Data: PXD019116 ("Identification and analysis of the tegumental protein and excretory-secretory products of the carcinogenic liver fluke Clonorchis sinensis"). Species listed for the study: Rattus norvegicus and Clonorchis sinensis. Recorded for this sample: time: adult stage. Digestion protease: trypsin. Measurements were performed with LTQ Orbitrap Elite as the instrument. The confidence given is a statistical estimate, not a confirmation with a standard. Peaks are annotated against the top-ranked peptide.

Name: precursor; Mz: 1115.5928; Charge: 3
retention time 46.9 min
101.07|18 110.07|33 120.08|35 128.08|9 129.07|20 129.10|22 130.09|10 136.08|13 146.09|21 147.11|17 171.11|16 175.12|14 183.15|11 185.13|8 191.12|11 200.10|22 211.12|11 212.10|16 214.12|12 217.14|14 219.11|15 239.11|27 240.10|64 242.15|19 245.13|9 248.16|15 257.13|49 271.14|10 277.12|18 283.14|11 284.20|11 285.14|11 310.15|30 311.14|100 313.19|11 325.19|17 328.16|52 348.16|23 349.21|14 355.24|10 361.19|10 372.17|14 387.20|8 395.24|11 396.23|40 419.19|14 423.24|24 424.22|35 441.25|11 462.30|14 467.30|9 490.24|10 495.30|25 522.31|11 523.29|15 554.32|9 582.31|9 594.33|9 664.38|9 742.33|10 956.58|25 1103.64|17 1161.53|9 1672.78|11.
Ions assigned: 147.11 -> y1 +K; 248.16 -> y2 +T; 349.21 -> y3 +T; 462.30 -> y4 +L; 956.58 -> y10; 1103.64 -> y11 +F; 664.38 -> y13²⁺ +SH; 257.13 -> b2 +QQ; 328.16 -> b3 +A; 441.25 -> b4 +L; 129.10 -> y1-H2O; 130.09 -> y1-NH3; 239.11 -> b2-H2O; 240.10 -> b2-NH3; 310.15 -> b3-H2O; 311.14 -> b3-NH3; 423.24 -> b4-H2O; 424.22 -> b4-NH3; 522.31 -> b5-H2O; 523.29 -> b5-NH3; 594.33 -> b6-NH3; 101.07 -> a1; 129.07 -> int. GA; 171.11 -> int. VA; 185.13 -> int. AL; 191.12 -> int. AF-CO; 200.10 -> int. QA; 214.12 -> int. AAA; 219.11 -> int. AF; 242.15 -> int. VAA; 245.13 -> int. FP; 271.14 -> int. AQA; 277.12 -> int. FE; 284.20 -> int. ALV; 285.14 -> int. HF; 313.19 -> int. QAL; 325.19 -> int. PVGA; 348.16 -> int. AFE; 355.24 -> int. ALVA; 361.19 -> int. AAAF; 372.17 -> int. SHF; 396.23 -> int. PVGAA; 419.19 -> int. AAFE; 495.30 -> int. PVGAAV; 582.31 -> int. PISHF; 110.07 -> H immonium; 120.08 -> F immonium; 136.08 -> Y immonium
Top hit: QQALVAAAFEAQANAYC(cam)PISHFPVGAAVLTTK (confidence 90%)
Calculated mass: 3343.7023 Da
Intensity explained: 85%
Backbone bonds with an ion: 10 of 31
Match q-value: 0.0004
Source protein: Cytidine deaminase (CLF_102855, G7YN75)
Taxon: Clonorchis sinensis
Neutral mass: 3343.757 Da